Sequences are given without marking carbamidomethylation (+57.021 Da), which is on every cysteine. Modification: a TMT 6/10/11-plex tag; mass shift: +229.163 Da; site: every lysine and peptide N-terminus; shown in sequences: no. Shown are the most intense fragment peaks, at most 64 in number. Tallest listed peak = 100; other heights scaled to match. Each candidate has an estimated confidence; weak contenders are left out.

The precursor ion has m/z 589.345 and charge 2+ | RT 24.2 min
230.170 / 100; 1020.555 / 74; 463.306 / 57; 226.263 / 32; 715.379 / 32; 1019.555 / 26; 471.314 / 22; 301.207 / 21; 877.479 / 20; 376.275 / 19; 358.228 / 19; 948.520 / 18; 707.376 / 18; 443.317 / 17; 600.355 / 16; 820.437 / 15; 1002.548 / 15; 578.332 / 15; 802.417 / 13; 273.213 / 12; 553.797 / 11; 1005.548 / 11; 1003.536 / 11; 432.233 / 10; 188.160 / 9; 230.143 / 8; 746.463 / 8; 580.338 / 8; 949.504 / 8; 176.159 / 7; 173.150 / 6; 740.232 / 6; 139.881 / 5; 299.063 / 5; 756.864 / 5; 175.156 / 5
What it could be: {"AGIEDSK": "50%", "AGLEDSK": "50%"}
I/L variants: identical fragment masses.
Assigned peaks (best match):
mz,ion
230.170,cleaved tag
273.213,a1
301.207,b1
358.228,b2
376.275,y1
443.317,a3
463.306,y2
471.314,b3
578.332,y3
580.338,precursor-18(2+)
600.355,b4
707.376,y4
715.379,b5
802.417,b6
877.479,y6

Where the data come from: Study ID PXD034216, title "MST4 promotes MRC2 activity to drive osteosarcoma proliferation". The sample was sourced from Homo sapiens. Conditions of this sample: strain: SaOS-2; material: osteosarcoma cells; tmt mix: MST4 overexpression and empty vector control, three replicates each. The digesting enzyme was trypsin. Data were collected with HCD fragmentation on Orbitrap Fusion.